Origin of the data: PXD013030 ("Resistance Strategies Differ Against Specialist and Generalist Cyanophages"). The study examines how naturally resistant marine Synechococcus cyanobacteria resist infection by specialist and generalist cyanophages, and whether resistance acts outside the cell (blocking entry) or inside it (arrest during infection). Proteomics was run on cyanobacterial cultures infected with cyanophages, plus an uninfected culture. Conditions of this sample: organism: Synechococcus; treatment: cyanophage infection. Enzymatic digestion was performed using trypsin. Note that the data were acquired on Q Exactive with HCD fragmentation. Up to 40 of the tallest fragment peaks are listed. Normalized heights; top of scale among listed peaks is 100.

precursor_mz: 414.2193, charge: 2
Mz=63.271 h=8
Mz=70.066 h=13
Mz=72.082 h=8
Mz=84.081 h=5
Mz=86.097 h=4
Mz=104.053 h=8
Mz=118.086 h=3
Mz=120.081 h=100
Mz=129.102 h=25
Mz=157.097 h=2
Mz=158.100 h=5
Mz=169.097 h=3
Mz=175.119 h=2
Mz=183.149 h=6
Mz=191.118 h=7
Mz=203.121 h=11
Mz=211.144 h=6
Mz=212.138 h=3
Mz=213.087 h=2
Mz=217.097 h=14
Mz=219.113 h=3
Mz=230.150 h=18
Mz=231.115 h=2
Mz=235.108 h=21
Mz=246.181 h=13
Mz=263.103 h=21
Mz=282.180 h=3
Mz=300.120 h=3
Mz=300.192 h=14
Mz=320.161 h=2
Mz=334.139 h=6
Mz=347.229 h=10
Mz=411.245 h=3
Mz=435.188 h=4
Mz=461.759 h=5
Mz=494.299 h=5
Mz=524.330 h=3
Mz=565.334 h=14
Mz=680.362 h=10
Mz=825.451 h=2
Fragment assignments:
118.09: y1 +V
246.18: y2 +K
347.23: y3 +T
494.30: y4 +F
565.33: y5 +A
680.36: y6 +D
263.10: b2 +FD
334.14: b3 +A
235.11: a2
191.12: int(AF-28)
212.14: int(TK-18)
219.11: int(AF)
230.15: int(TK)
320.16: int(AFT)
435.19: int(DAFT)
72.08: imm V
84.08: imm K-17
120.08: imm F
Candidate sequences:
* FDAFTKV - near certain
Modifications: none | Elemental formula: C40H58N8O11 | Intensity explained: 64% | Cleavages seen: 6 of 6 | Precursor neutral mass: 826.424 Da | Order not shown by the fragments: none